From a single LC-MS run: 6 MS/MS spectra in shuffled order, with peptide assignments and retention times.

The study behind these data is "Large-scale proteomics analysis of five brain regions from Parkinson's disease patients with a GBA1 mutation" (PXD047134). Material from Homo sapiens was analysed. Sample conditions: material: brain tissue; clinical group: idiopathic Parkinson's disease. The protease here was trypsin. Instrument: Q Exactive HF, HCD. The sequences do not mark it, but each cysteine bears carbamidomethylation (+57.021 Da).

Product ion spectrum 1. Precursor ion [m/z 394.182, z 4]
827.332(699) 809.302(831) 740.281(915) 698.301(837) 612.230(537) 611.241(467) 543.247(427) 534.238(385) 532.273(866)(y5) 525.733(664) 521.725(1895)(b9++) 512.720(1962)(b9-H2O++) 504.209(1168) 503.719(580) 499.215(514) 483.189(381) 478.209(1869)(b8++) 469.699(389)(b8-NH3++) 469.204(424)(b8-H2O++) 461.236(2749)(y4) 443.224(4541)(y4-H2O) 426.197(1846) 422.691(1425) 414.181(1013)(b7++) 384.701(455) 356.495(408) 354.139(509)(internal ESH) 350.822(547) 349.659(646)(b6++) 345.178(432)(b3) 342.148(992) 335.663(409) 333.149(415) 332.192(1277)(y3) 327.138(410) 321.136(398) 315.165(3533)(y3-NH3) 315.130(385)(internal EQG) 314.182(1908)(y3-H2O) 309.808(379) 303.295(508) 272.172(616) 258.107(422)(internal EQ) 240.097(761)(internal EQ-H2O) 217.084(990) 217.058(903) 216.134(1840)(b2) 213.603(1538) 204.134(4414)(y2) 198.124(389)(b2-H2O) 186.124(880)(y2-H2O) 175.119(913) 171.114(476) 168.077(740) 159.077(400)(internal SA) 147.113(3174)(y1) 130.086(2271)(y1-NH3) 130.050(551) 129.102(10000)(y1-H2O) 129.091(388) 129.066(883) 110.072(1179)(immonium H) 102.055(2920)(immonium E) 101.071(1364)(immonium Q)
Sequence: SKEESHEQSAEQGK (confident, 99%)
Retention time: 13.3 min

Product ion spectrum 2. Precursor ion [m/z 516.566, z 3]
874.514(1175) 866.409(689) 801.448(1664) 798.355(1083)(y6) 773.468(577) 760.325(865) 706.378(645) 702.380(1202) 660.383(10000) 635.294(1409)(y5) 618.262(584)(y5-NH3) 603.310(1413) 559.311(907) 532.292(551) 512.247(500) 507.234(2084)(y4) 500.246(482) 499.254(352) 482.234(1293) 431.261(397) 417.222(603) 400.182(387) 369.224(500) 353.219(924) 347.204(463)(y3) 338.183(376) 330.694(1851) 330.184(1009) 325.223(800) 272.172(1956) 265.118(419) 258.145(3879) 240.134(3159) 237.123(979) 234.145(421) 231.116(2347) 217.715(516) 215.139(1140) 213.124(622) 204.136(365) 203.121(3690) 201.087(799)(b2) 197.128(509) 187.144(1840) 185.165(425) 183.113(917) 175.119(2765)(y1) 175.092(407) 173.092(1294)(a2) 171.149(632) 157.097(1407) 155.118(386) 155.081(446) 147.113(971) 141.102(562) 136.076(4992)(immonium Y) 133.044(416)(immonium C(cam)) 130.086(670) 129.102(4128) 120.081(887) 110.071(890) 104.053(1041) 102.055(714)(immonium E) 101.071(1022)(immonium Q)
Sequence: AETYEGVYQCTAR (confident, 99%)
Retention time: 67.2 min

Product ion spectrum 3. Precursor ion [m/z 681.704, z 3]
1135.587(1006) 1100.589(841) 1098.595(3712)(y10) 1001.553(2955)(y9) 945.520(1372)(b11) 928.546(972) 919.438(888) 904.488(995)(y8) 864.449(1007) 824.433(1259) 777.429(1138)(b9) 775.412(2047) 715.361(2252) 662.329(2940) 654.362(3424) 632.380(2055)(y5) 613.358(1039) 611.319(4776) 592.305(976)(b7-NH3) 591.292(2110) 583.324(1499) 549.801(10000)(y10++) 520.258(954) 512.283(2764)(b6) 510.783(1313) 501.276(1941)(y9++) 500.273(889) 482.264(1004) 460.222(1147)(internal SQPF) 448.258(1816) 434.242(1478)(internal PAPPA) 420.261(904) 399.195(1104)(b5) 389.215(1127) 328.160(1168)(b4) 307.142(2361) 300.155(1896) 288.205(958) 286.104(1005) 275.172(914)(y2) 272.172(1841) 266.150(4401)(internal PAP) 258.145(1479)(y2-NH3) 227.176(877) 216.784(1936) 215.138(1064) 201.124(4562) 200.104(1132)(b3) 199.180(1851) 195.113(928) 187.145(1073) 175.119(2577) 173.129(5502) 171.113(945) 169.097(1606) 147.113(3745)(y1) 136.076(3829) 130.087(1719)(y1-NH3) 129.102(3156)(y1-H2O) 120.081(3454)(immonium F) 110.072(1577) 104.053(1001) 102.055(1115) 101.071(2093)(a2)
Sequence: AGAQALPAPPAPPGSQPFLQK (confident, 99%)
Retention time: 122.2 min

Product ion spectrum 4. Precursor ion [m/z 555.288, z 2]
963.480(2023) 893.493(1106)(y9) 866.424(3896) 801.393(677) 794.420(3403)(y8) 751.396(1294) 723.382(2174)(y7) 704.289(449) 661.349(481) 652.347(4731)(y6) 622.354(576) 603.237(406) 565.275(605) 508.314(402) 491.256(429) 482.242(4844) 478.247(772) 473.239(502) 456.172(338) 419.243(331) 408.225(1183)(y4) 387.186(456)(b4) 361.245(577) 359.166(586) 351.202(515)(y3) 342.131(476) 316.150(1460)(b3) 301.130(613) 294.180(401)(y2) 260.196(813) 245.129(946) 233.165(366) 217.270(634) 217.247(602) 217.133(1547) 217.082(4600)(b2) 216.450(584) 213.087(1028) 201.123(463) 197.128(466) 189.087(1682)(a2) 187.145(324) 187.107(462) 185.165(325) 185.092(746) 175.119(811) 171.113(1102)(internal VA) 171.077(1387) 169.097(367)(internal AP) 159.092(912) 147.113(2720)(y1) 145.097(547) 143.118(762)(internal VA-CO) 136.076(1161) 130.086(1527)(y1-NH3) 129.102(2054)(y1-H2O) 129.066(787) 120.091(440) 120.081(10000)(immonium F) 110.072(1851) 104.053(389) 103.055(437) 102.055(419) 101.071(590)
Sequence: TDVAAPFGGFK (confident, 99%)
Further peaks fit a co-eluting peptide: FPDENFTLK, 2+, precursor 555.78. Ions: 245.129 [b2], 260.196 [y2], 361.245 [y3], 508.314 [y4], 603.237 [b5], 622.354 [y5], 751.396 [y6], 866.424 [y7], 963.480 [y8]
Retention time: 109.7 min

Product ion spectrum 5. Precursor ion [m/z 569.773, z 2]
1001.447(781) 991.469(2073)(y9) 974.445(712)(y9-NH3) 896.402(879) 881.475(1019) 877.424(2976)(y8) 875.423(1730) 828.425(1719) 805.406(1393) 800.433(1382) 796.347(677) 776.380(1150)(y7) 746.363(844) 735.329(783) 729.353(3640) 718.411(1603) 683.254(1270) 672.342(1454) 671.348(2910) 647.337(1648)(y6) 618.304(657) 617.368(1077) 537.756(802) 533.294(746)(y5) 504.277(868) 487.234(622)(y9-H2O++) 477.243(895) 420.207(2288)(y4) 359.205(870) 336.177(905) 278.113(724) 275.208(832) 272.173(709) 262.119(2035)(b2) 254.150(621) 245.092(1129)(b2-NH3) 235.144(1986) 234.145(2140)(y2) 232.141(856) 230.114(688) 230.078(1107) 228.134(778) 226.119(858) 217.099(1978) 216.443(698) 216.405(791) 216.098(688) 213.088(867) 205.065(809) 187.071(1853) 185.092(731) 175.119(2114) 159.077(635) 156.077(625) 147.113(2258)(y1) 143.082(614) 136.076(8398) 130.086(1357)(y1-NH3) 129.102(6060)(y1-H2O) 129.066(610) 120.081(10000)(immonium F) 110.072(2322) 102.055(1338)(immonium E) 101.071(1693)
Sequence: FNTENLGESK (confident, 99%)
Further peaks fit a co-eluting peptide: LRTEGDGVYTLNDKK, 3+, precursor 570.30. Ions: 275.208 [y2], 504.277 [y4], 718.411 [y6], 729.353 [b7], 828.425 [b8], 881.475 [y7]
Retention time: 53.9 min

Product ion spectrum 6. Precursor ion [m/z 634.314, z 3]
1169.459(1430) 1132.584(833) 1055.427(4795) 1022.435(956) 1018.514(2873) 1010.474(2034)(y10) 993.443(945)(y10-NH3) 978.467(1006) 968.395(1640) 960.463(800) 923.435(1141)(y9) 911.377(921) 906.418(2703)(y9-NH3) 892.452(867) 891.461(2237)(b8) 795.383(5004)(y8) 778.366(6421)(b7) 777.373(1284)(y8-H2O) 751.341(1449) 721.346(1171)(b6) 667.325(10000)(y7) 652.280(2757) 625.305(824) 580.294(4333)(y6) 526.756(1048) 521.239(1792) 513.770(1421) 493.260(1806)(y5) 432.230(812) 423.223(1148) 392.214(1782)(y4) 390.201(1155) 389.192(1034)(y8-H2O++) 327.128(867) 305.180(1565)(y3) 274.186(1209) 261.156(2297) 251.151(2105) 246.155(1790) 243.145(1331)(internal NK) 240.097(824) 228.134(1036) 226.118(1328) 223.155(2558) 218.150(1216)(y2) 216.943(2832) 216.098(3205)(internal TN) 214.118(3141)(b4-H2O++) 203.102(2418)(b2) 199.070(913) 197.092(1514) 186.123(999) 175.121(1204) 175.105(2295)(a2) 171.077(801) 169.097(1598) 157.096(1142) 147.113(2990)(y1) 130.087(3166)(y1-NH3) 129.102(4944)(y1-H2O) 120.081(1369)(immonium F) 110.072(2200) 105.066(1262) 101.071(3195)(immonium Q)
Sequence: TTNKFEGLSQQSSTSSAK (confident, 99%)
Further peaks fit a co-eluting peptide: VNSGCVMMENK, 2+, precursor 634.78. Ions: 261.156 [y2], 521.239 [y4], 652.280 [y5], 911.377 [y7], 968.395 [y8], 1055.427 [y9]
Retention time: 48.4 min